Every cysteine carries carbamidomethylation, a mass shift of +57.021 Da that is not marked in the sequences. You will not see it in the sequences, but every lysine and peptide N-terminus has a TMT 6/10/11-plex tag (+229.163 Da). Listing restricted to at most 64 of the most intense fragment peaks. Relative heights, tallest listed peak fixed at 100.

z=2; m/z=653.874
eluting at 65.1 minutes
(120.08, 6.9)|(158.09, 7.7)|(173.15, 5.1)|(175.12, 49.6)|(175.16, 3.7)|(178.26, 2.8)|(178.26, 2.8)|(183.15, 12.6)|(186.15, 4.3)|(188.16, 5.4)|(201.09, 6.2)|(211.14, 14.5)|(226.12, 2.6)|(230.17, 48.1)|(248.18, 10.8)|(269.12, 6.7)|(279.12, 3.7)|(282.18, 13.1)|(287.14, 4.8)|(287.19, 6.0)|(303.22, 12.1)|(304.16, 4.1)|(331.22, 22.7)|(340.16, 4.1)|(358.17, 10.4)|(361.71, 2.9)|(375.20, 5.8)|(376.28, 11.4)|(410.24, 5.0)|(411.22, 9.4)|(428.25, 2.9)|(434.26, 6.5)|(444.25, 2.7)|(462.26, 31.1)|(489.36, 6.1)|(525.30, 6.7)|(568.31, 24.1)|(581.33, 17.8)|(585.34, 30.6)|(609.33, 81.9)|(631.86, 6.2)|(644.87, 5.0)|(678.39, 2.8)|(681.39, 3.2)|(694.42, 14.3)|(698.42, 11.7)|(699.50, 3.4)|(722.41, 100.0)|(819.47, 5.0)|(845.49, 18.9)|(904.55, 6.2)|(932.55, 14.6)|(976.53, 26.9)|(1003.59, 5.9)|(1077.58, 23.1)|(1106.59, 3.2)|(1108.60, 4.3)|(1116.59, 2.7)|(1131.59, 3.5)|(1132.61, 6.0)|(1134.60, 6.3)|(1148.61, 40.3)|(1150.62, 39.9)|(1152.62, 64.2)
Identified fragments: 175.12: y1 +R, 304.16: y2 +E, 375.20: y3 +A, 585.34: y5 +PL, 698.42: y6 +L, 845.49: y7 +F, 976.53: y8 +M, 331.22: b1 +T, 462.26: b2 +M, 609.33: b3 +F, 722.41: b4 +L, 819.47: b5 +P, 932.55: b6 +L, 1003.59: b7 +A, 158.09: y1-NH3, 287.14: y2-NH3, 358.17: y3-NH3, 568.31: y5-NH3, 681.39: y6-NH3, 444.25: b2-H2O, 303.22: a1, 434.26: a2, 581.33: a3, 694.42: a4, 904.55: a6, 644.87: prec-H2O++, 183.15: int LP-CO, 201.09: int AE, 211.14: int LP, 279.12: int MF, 282.18: int PLA, 411.22: int PLAE, 120.08: immonium F, 230.17: tag ion
Sequence: TMFLPLAER (prob. 99%)
Modified residues: only the fixed ones | Intensity explained: 68% | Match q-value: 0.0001 | Observed mass: 1305.733 Da | Order not shown by the fragments: none

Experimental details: organism=Cricetulus griseus. Recorded for this sample: tmt channels: CHO-K1-IgG cells, CHL-YN-IgG cells, lung tissue (triplicates); fraction: 24. Protein digestion was performed with trypsin. Instrument: Orbitrap Fusion Lumos, HCD.